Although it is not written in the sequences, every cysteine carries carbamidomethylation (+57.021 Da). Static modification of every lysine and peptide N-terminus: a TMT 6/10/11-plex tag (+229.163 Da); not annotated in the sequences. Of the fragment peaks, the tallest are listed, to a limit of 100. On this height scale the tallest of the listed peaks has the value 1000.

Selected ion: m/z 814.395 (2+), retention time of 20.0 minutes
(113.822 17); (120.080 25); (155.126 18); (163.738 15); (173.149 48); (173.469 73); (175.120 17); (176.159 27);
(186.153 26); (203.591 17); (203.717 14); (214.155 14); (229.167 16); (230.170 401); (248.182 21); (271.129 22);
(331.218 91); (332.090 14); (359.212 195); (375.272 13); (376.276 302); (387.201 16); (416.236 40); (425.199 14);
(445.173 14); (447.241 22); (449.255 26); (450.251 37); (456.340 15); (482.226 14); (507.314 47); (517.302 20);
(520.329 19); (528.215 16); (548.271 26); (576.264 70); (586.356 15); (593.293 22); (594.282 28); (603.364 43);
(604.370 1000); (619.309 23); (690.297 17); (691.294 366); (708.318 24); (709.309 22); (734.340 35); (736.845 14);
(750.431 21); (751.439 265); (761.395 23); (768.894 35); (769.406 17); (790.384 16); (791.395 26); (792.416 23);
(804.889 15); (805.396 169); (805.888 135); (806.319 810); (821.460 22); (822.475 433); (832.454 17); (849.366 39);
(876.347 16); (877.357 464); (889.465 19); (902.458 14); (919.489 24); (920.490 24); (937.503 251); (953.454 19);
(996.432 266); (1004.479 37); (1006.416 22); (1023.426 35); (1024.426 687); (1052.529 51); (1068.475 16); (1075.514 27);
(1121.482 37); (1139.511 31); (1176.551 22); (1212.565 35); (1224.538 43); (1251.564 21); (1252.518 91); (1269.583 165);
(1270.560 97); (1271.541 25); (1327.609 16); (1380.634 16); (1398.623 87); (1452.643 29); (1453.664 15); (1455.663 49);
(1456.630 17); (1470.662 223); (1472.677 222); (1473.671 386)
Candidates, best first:
- EGCDDAFPMK (confident, 99%)
Modified residues: only the fixed ones; Monoisotopic mass: 1626.7788 Da; Explained intensity: 73%; Organism: Chlamydomonas reinhardtii; Precursor neutral mass: 1626.775 Da
Marked peaks: 376.276 [y1] | 507.314 [y2] | 604.370 [y3] | 751.439 [y4] | 822.475 [y5] | 937.503 [y6] | 1052.529 [y7] | 1212.565 [y8] | 1269.583 [y9] | 359.212 [b1] | 416.236 [b2] | 576.264 [b3] | 691.294 [b4] | 806.319 [b5] | 877.357 [b6] | 1024.426 [b7] | 1121.482 [b8] | 1252.518 [b9] | 586.356 [y3-H2O] | 919.489 [y6-H2O] | 1251.564 [y9-H2O] | 1006.416 [b7-H2O] | 331.218 [a1] | 548.271 [a3] | 849.366 [a6] | 996.432 [a7] | 805.396 [prec-H2O++] | 805.888 [prec-NH3++] | 120.080 [imm F] | 230.170 [intact tag] | 920.490 [y6-H2O M+1]

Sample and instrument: The sample comes from Chlamydomonas reinhardtii. Conditions of this sample: material: extracellular vesicles from culture medium. Digested with trypsin. Spectra from Orbitrap Fusion, fragmentation method HCD.